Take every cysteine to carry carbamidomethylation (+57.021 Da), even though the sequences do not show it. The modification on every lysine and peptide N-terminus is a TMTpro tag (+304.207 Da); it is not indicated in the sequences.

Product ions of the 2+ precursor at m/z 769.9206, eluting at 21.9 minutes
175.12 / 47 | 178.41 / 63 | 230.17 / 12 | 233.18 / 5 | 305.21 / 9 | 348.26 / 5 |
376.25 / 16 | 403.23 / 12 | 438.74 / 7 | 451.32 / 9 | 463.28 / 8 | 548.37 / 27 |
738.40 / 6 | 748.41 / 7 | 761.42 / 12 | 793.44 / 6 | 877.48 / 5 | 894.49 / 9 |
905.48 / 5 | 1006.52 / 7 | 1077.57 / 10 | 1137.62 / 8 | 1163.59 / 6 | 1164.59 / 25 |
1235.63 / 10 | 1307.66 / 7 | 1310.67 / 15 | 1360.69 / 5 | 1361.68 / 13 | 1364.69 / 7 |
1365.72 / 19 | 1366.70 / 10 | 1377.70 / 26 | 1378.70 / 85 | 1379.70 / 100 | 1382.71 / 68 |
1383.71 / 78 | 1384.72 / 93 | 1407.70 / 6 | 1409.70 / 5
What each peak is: 175.12: y1 +R; 403.23: y3 +LD; 1163.59: y11; 376.25: b1 +A; 463.28: b2 +S; 793.44: b6; 894.49: b7 +T; 348.26: a1; 305.21: whole tag
Suggested sequence: ASATSATLELDR (prob. 90%)
PTMs: only the fixed ones | Formula: C58[13C]7H112N16[15N]2O24 | Calculated mass: 1537.8272 Da | Cleavages seen: 6 of 11 | Protein: Transforming growth factor beta-1-induced transcript 1 protein (TGFB1I1, O43294) | Organism: Homo sapiens | Neutral mass: 1537.827 Da | Order taken from the database: A3-A6, L8-E9, L10-D11

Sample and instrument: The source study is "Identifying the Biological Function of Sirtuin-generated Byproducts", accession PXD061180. Organism: Homo sapiens. Recorded for this sample: strain: HCT116; material: cell lysate; extract: soluble fraction after 48-58 °C heat gradient; multiplexed treatments: water control, O-acetyl-ADP-ribose, ADP-ribose, nicotinamide, NAD, AMP (1 mM each). Digestion protease: trypsin. Recorded with HCD fragmentation (instrument: Orbitrap Fusion Lumos).